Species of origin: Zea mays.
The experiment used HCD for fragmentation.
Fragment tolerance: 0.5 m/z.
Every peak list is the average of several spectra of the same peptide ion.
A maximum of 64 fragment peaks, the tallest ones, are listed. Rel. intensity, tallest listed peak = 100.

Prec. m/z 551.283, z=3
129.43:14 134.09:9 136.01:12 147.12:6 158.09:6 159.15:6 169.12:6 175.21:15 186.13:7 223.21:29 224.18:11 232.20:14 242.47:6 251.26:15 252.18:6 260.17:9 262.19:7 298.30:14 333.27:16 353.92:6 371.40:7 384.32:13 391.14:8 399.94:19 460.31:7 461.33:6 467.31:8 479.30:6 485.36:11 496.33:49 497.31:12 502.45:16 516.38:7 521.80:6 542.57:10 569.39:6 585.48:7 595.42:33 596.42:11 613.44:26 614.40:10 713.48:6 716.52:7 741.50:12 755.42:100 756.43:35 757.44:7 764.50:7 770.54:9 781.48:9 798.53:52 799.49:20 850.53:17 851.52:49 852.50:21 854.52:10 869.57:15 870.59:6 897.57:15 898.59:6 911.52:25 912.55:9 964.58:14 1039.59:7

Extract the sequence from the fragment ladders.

The precursor has m/z 551.283 and charge 3+, which gives a neutral mass of 1650.827 Da.

From the C-terminus, the y series, with water plus one proton (19.018) as its origin:
y1 175.21: +156.19 = R
y2 262.19: +86.98 = S
y3 333.27: +71.08 = A
y4 496.33: +163.06 = Y
y5 595.42: +99.09 = V
y ion 755.42: +160.00 = a gap that could be C + G
y ion 854.52: +99.10 = V
y ion 911.52: +57.00 = G
y ion 1039.59: +128.07 = K/Q
MH+ - last y ion: 612.24 = an unread stretch

b ions, from the N-terminus, starting at a proton (1.007):
b ion 384.32: +383.31 = an unread stretch
b ion 485.36: +101.04 = T
b ion 613.44: +128.08 = K/Q
b ion 741.50: +128.06 = K/Q
b ion 798.53: +57.03 = G
b ion 897.57: +99.04 = V

Reading, N- to C-terminus: [383.31 Da]T(K/Q)(K/Q)GV[160.00 Da]VYASR (unresolved stretches are given as masses).

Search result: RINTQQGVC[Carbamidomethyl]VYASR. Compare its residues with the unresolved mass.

Gap 383.31 -> RIN (383.228)
Gap 160.00 -> C[Carbamidomethyl] (160.031)
Total: 1650.826 Da calculated, 1650.827 Da from the precursor.

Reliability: 99%
Marked peaks:
m/z 755.42: y6
m/z 798.53: b7
m/z 496.33: y4
m/z 756.43: y6 iso1
m/z 595.42: y5
m/z 613.44: b5
m/z 911.52: y8
m/z 799.49: b7 iso1
m/z 399.94: b7^2
m/z 333.27: y3
m/z 175.21: y1
m/z 897.57: b8
m/z 298.30: y5^2 or b5-H2O^2
m/z 384.32: b3
m/z 497.31: y4 iso1
m/z 741.50: b6
m/z 485.36: b4
m/z 854.52: y7
m/z 614.40: b5 iso1
m/z 912.55: y8 iso1
m/z 781.48: b7-NH3
m/z 467.31: b4-H2O
m/z 371.40: b6^2
m/z 262.19: y2
m/z 1039.59: y9
m/z 898.59: b8 iso1
m/z 479.30: y4-NH3
m/z 713.48: a6